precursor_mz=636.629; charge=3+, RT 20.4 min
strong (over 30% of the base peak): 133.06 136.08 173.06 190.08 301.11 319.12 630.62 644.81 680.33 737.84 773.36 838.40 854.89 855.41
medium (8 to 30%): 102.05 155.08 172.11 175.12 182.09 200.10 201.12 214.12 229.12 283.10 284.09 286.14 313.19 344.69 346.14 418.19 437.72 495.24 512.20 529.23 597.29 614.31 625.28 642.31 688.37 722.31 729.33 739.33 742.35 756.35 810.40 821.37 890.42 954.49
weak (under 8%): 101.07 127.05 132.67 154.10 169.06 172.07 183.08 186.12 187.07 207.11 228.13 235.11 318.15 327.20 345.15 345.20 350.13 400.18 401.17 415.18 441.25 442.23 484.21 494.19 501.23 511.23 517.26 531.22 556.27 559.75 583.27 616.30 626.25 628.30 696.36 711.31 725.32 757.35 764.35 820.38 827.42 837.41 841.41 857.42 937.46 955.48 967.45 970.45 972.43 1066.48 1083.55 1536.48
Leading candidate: QAYADAGLEDADIERDR
Estimated probability: 99%
Modified residues: none
Chemical formula: C78H122N24O32
Bond coverage: 12 of 16
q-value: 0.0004
Order not fixed by the main ion series: A11-D12, I13-D16
What each peak is: 101.07 (a_1) | 102.05 (E immonium) | 136.08 (Y immonium) | 172.11 (a_2) | 175.12 (y_1) | 182.09 (b_2-H2O) | 183.08 (b_2-NH3) | 200.10 (b_2) | 344.69 (y_5²⁺) | 345.15 (b_3-H2O) | 346.14 (b_3-NH3) | 415.18 (int. GLED) | 437.72 (y_7²⁺) | 495.24 (y_8²⁺) | 531.22 (b_5-H2O) | 559.75 (y_9²⁺) | 616.30 (y_10²⁺) | 630.62 (p-H2O³⁺) | 644.81 (y_11²⁺) | 680.33 (y_12²⁺) | 688.37 (y_5) | 729.33 (y_13-NH3²⁺) | 737.84 (y_13²⁺) | 764.35 (y_14-H2O²⁺) | 773.36 (y_14²⁺) | 854.89 (y_15²⁺) | 890.42 (y_16²⁺) | 972.43 (y_8-NH3)

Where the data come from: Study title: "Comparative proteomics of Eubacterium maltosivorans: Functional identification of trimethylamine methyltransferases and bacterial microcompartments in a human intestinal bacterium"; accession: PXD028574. Derived from Eubacterium maltosivorans. The sample: material: cells; medium: basal medium with 2.5 g/L peptone and 2.5 g/L yeast extract; time: late exponential phase. Cleaved with trypsin. The mass spectrometer used was Orbitrap Exploris 480, with HCD as the fragmentation method.